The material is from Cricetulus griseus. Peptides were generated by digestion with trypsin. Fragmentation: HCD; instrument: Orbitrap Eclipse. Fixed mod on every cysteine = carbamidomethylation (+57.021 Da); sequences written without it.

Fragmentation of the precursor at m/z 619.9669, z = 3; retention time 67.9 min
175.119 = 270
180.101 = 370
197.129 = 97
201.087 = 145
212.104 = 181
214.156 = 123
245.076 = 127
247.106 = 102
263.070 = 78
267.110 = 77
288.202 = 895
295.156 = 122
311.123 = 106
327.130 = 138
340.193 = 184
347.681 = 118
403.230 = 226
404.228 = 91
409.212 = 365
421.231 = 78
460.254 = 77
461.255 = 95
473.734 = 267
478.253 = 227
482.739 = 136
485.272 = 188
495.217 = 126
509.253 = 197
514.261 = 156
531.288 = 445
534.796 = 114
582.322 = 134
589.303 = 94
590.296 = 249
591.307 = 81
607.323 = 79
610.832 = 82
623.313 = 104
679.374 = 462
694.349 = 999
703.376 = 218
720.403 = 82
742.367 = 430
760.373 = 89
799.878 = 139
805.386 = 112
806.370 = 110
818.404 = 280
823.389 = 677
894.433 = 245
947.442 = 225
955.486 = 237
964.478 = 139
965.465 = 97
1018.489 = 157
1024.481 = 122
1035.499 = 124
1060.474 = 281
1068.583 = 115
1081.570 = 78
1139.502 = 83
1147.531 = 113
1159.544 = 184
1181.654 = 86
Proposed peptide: QLVHELDEAEYQDIR
Certainty: 99%
PTMs: none
Molecular formula: C80H124N22O29
Theoretical neutral mass: 1856.8905 Da
Precursor error: -6.2 ppm
Bonds covered: 9 of 14
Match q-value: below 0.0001
Protein: Proteasome activator complex subunit 1 (Psme1, A0A3L7GR72)
Protein positions: 199-213
Protein's organism: Cricetulus griseus
Neutral mass: 1856.879 Da
Order not shown by the fragments: Q1-E5, D7-E8
Peak labels: {"175.119": "y1", "201.087": "EA internal", "214.156": "a2", "245.076": "DE internal", "267.110": "HE internal", "288.202": "y2", "295.156": "b5-18^2", "347.681": "y5^2", "403.230": "y3", "409.212": "b7-18^2", "461.255": "b4-17", "473.734": "b8-18^2", "482.739": "b8^2", "495.217": "HELD internal", "509.253": "b9-18^2", "514.261": "y4-17", "531.288": "y4", "589.303": "b5-18", "590.296": "b5-17", "607.323": "b5", "694.349": "y5", "703.376": "b6-17", "720.403": "b6", "799.878": "y13-18^2", "805.386": "y6-18", "806.370": "y6-17", "818.404": "b7-17", "823.389": "y6", "894.433": "y7", "947.442": "b8-17", "964.478": "b8", "1018.489": "b9-17", "1035.499": "b9", "1147.531": "b10-17"}
Probably co-isolated: IM[+15.9949]DPNIVGNEHYDVAR (3+, m/z 620.29): y4 460.254, y5 623.313, y6 760.373, y9 1060.474, y10 1159.544